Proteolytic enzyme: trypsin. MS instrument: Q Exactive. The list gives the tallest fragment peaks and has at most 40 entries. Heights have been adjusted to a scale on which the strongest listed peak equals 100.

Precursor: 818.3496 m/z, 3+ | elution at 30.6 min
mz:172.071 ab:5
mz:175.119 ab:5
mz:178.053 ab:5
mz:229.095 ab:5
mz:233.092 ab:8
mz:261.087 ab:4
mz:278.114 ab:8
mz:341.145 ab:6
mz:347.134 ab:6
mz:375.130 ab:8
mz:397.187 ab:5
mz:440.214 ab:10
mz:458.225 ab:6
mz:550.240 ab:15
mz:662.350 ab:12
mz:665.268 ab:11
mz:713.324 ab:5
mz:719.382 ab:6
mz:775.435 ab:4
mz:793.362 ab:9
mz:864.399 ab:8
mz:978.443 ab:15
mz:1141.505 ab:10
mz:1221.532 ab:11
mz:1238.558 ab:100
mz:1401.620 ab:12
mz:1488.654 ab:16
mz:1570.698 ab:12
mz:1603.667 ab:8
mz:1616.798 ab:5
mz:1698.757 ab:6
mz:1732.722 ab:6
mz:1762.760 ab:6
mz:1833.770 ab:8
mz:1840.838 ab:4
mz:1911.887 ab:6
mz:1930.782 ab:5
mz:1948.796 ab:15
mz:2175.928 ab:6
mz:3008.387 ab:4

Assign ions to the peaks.
175.119 is y1, 550.240 is y4, 665.268 is y5, 793.362 is y6, 397.187 is y6++, 864.399 is y7, 978.443 is y8, 1141.505 is y9, 1238.558 is y10, 1401.620 is y11, 1488.654 is y12, 1603.667 is y13, 1732.722 is y14, 1833.770 is y15, 1948.796 is y16, 2175.928 is y19, 278.114 is b2, 1221.532 is y10-NH3, 1930.782 is y16-H2O, 261.087 is b2-NH3, 375.130 is b4-NH3, 172.071 is NG internal, 229.095 is NGG internal

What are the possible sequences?
YNGGIDTEDSYPYNAKDSQC(+57.02)R (confidence 0.99)

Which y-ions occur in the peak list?
y1, y4, y5, y6, y7, y8, y9, y10, y11, y12, y13, y14, y15, y16 and y19.